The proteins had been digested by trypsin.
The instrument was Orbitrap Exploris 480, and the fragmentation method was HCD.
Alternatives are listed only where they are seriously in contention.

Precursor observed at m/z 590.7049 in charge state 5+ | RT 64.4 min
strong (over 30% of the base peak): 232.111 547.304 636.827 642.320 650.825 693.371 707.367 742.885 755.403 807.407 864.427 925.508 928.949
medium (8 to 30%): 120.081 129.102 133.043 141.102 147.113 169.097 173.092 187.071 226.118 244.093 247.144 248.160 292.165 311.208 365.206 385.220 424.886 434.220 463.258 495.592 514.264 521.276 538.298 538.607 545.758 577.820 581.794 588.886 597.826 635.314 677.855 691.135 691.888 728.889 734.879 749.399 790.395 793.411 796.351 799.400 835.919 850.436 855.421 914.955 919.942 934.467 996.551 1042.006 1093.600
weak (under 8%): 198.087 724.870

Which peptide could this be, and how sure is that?
C(cam)VASSGRRESPLLAEGGEPAGILQEHTK 0.99

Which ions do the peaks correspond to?
  147.113 y1+
  248.160 y2+
  385.220 y3+
  514.264 y4+
  642.320 y5+
  755.403 y6+
  925.508 y8+
  463.258 y8++
  996.551 y9+
  1093.600 y10+
  547.304 y10++
  365.206 y10+++
  545.758 b10++
  650.825 b12++
  434.220 b12+++
  707.367 b13++
  742.885 b14++
  495.592 b14+++
  807.407 b15++
  538.607 b15+++
  835.919 b16++
  864.427 b17++
  928.949 b18++
  129.102 y1-H2O+
  538.298 y10-H2O++
  855.421 b17-H2O++
  919.942 b18-H2O++
  133.043 a1+
  232.111 a2+
  141.102 int(PA-CO)
  169.097 int(PA)
  187.071 int(EG)
  226.118 int(PAG)
  244.093 int(EGG)

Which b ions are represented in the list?
b10, b12, b13, b14, b15, b16, b17 and b18.

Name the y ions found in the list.
y1, y2, y3, y4, y5, y6, y8, y9 and y10.